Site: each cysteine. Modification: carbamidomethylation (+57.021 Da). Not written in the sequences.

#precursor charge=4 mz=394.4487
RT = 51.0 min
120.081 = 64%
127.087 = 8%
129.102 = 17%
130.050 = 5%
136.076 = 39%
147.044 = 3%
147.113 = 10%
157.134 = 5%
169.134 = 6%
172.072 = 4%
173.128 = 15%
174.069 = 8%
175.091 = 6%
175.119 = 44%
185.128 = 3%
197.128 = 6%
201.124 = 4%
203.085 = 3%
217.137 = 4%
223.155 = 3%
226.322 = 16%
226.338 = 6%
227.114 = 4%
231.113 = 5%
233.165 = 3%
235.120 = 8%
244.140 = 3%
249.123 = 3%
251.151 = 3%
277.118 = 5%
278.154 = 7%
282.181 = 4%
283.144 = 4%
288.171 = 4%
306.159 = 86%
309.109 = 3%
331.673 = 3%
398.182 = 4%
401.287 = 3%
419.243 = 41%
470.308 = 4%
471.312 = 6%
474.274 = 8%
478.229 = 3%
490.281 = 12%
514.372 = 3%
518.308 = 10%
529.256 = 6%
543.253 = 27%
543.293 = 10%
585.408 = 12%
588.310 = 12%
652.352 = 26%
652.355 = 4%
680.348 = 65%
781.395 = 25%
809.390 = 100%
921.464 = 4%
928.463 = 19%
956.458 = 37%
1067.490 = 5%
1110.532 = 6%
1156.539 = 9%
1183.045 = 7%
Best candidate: SRLGEHEFEALMR
Certainty: high, 99%
Elemental formula: C67H107N21O21S
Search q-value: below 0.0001
Protein: Beta-adducin (Add2, Q05764)
Species: Rattus norvegicus
Order taken from the database: S1-R2, L3-E5
Annotation:
120.081 = 64% imm. F
127.087 = 8% unknown
129.102 = 17% unknown
130.050 = 5% unknown
136.076 = 39% unknown
147.044 = 3% unknown
147.113 = 10% unknown
157.134 = 5% int. AL-CO
169.134 = 6% unknown
172.072 = 4% unknown
173.128 = 15% unknown
174.069 = 8% unknown
175.091 = 6% unknown
175.119 = 44% y1
185.128 = 3% int. AL
197.128 = 6% unknown
201.124 = 4% unknown
203.085 = 3% unknown
217.137 = 4% unknown
223.155 = 3% unknown
226.322 = 16% unknown
226.338 = 6% unknown
227.114 = 4% b2-NH3
231.113 = 5% unknown
233.165 = 3% unknown
235.120 = 8% unknown
244.140 = 3% b2
249.123 = 3% int. EF-CO
251.151 = 3% unknown
277.118 = 5% int. EF
278.154 = 7% unknown
282.181 = 4% unknown
283.144 = 4% unknown
288.171 = 4% unknown
306.159 = 86% y2
309.109 = 3% unknown
331.673 = 3% b6-H2O++
398.182 = 4% unknown
401.287 = 3% unknown
419.243 = 41% y3
470.308 = 4% unknown
471.312 = 6% unknown
474.274 = 8% unknown
478.229 = 3% unknown
490.281 = 12% y4
514.372 = 3% unknown
518.308 = 10% unknown
529.256 = 6% unknown
543.253 = 27% b9++
543.293 = 10% b5
585.408 = 12% unknown
588.310 = 12% unknown
652.352 = 26% a6
652.355 = 4% unknown
680.348 = 65% b6
781.395 = 25% a7
809.390 = 100% b7
921.464 = 4% unknown
928.463 = 19% a8
956.458 = 37% b8
1067.490 = 5% b9-H2O
1110.532 = 6% unknown
1156.539 = 9% b10
1183.045 = 7% unknown

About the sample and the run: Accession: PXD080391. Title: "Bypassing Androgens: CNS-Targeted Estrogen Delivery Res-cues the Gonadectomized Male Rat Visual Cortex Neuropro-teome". The sample is from Rattus norvegicus. Conditions of this sample: strain: Brown Norway; material: visual cortex; treatment: orchiectomy. Proteins were cut into peptides with trypsin. The experiment used Orbitrap Exploris 480 as its mass spectrometer.